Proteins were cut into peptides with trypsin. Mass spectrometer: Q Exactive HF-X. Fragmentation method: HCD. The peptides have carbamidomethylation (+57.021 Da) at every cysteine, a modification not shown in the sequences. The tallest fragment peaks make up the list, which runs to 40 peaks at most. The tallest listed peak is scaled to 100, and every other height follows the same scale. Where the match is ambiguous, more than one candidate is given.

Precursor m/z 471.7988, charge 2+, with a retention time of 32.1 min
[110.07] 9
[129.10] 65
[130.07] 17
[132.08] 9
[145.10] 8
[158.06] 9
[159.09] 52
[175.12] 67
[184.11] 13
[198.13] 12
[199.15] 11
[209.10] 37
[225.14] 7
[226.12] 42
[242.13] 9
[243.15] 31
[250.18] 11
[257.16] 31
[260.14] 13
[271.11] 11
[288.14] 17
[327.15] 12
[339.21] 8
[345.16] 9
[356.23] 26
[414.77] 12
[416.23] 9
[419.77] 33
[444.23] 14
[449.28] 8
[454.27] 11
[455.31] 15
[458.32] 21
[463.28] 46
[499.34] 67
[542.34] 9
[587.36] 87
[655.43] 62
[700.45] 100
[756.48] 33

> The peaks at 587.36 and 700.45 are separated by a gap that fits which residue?
Taking the difference yields 113.09, in agreement with leucine or isoleucine (L/I), residue mass 113.08.

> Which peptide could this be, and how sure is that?
NKIEAIVR (99%)

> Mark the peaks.
175.12 (y1) | 225.14 (b2-H2O) | 226.12 (b2-NH3) | 243.15 (b2) | 257.16 (y2-NH3) | 339.21 (b3-NH3) | 356.23 (b3) | 414.77 (y7^2) | 458.32 (y4) | 463.28 (p-NH3^2) | 587.36 (y5) | 700.45 (y6)